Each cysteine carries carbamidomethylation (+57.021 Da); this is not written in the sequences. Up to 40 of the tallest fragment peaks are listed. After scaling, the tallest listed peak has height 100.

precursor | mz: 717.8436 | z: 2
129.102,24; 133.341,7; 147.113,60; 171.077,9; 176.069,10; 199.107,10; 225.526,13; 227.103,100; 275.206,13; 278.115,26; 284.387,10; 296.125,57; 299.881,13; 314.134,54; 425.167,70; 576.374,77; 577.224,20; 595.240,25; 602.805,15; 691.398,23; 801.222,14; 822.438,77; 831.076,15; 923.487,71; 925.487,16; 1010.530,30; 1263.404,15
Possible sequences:
1. (pyro)-QSPESTMDTSLKK: 99%
PTMs: cyclisation to pyroglutamate on the N-terminus | Matched intensity: 80% | Precursor neutral mass: 1433.673 Da | Residues the ladder does not order: Q1-P3, T9-L11
Interpreted peaks: {"y1": 147.11, "y2": 275.21, "y5": 576.37, "y6": 691.40, "y7": 822.44, "y8": 923.49, "b3": 296.13, "b4": 425.17, "y1-H2O": 129.10, "b3-H2O": 278.12, "b6-H2O": 595.24, "a2": 171.08, "PE-CO internal": 199.11, "PE internal": 227.10, "SPE internal": 314.13}

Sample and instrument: The sample was obtained from Homo sapiens. Note that fragmentation was by HCD.